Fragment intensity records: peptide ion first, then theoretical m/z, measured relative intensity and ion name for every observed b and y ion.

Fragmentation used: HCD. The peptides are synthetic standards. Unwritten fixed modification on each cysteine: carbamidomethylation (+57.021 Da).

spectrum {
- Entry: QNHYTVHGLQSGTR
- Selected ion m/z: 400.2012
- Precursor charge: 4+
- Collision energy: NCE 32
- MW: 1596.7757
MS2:
1. 138.587  1 = y2^2
2. 175.119  41 = y1
3. 210.614  4 = y4^2
4. 276.167  34 = y2
5. 333.188  76 = y3
6. 350.842  1 = b9^3
7. 380.168  5 = b3
8. 420.220  100 = y4
9. 428.225  21 = y8^2
10. 440.707  7 = b7^2
11. 452.565  2 = y12^3
12. 469.217  16 = b8^2
13. 477.759  2 = y9^2
14. 525.759  17 = b9^2
15. 543.231  1 = b4
16. 548.279  28 = y5
17. 609.815  4 = y11^2
18. 661.363  10 = y6
19. 718.384  35 = y7
20. 743.347  2 = b6
21. 855.443  6 = y8
}

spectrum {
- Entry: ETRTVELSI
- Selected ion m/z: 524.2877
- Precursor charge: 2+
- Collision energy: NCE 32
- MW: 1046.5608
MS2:
1. 132.102  39 = y1
2. 219.134  58 = y2
3. 332.218  2 = y3
4. 358.682  3 = b6^2
5. 387.199  3 = b3
6. 488.246  2 = b4
7. 587.315  15 = b5
8. 716.357  100 = b6
9. 829.441  57 = b7
10. 916.473  33 = b8
}

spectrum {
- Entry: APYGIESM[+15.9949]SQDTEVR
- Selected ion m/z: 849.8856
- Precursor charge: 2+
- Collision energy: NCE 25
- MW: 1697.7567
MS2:
1. 169.097  36 = b2
2. 175.119  21 = y1
3. 274.187  36 = y2
4. 332.160  36 = b3
5. 389.182  43 = b4
6. 403.230  21 = y3
7. 502.266  64 = b5
8. 504.278  36 = y4
9. 619.305  14 = y5
10. 631.309  43 = b6
11. 718.341  7 = b7
12. 747.363  14 = y6
13. 765.841  43 = y13^2
14. 814.367  100 = y14^2
15. 834.395  36 = y7
16. 865.376  7 = b8
17. 981.431  14 = y8
18. 1068.463  50 = y9
19. 1195.494  7 = b11
20. 1197.505  64 = y10
21. 1310.589  7 = y11
22. 1367.611  36 = y12
23. 1530.674  21 = y13
}

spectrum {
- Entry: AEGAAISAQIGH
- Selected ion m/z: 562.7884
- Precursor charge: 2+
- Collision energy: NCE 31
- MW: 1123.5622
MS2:
1. 156.077  24 = y1
2. 201.087  67 = b2
3. 213.098  43 = y2
4. 258.108  82 = b3
5. 326.182  35 = y3
6. 329.146  39 = b4
7. 363.201  4 = y7^2
8. 398.719  2 = y8^2
9. 400.183  27 = b5
10. 454.241  12 = y4
11. 513.267  5 = b6
12. 525.278  24 = y5
13. 600.299  2 = b7
14. 612.310  100 = y6
15. 725.394  48 = y7
16. 796.431  44 = y8
17. 867.468  7 = y9
18. 924.490  38 = y10
}

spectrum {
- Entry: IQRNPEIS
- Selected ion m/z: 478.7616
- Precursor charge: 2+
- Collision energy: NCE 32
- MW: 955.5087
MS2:
1. 106.050  6 = y1
2. 219.134  9 = y2
3. 242.150  5 = b2
4. 256.651  3 = b4^2
5. 305.177  9 = b5^2
6. 369.698  23 = b6^2
7. 398.251  5 = b3
8. 512.294  36 = b4
9. 715.373  10 = y6
10. 738.389  100 = b6
11. 843.432  9 = y7
12. 851.473  4 = b7
}

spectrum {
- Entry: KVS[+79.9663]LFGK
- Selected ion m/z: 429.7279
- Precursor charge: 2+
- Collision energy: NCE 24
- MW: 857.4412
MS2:
1. 147.113  68 = y1
2. 204.134  100 = y2
3. 228.171  48 = b2
4. 351.203  36 = y3
5. 464.287  34 = y4
6. 631.285  64 = y5
7. 712.343  14 = b6
8. 730.354  39 = y6
}

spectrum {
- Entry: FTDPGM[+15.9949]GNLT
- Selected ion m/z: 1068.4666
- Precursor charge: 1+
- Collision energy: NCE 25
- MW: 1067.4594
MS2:
1. 518.225  1 = b5
2. 551.249  3 = y5
3. 608.271  2 = y6
4. 665.260  16 = b6
5. 705.324  100 = y7
6. 722.281  7 = b7
7. 820.351  20 = y8
8. 836.324  16 = b8
9. 921.398  4 = y9
10. 949.408  37 = b9
}

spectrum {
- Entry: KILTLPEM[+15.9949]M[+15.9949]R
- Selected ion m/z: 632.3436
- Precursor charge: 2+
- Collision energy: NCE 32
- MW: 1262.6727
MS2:
1. 175.119  15 = y1
2. 242.186  21 = b2
3. 348.146  7 = y5^2
4. 355.270  23 = b3
5. 404.688  3 = y6^2
6. 456.318  10 = b4
7. 469.190  3 = y3
8. 511.754  3 = y8^2
9. 568.296  5 = y9^2
10. 569.402  28 = b5
11. 598.232  2 = y4
12. 695.285  100 = y5
13. 808.369  25 = y6
14. 909.417  46 = y7
15. 1022.501  67 = y8
16. 1135.585  15 = y9
}

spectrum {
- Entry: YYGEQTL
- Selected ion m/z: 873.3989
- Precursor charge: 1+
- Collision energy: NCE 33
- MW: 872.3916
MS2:
1. 132.102  46 = y1
2. 233.150  20 = y2
3. 327.134  100 = b2
4. 361.208  19 = y3
5. 384.155  90 = b3
6. 513.198  42 = b4
7. 641.257  15 = b5
8. 742.304  9 = b6
}

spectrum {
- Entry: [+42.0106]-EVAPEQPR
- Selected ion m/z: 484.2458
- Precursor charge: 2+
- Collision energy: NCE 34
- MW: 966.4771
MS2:
1. 175.119  10 = y1
2. 271.129  48 = b2
3. 272.172  13 = y2
4. 313.666  54 = y5^2
5. 342.166  5 = b3
6. 349.185  4 = y6^2
7. 400.230  14 = y3
8. 529.273  11 = y4
9. 626.326  100 = y5
10. 697.363  29 = y6
11. 796.431  9 = y7
}

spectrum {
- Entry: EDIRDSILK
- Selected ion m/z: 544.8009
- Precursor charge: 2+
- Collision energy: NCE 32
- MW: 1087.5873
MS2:
1. 147.113  64 = y1
2. 245.077  3 = b2
3. 260.197  40 = y2
4. 358.664  3 = b6^2
5. 373.281  1 = y3
6. 422.766  100 = y7^2
7. 460.313  6 = y4
8. 480.280  6 = y8^2
9. 514.262  3 = b4
10. 575.340  3 = y5
11. 629.289  9 = b5
12. 716.321  25 = b6
13. 731.441  2 = y6
14. 829.405  75 = b7
15. 844.525  2 = y7
16. 942.489  45 = b8
}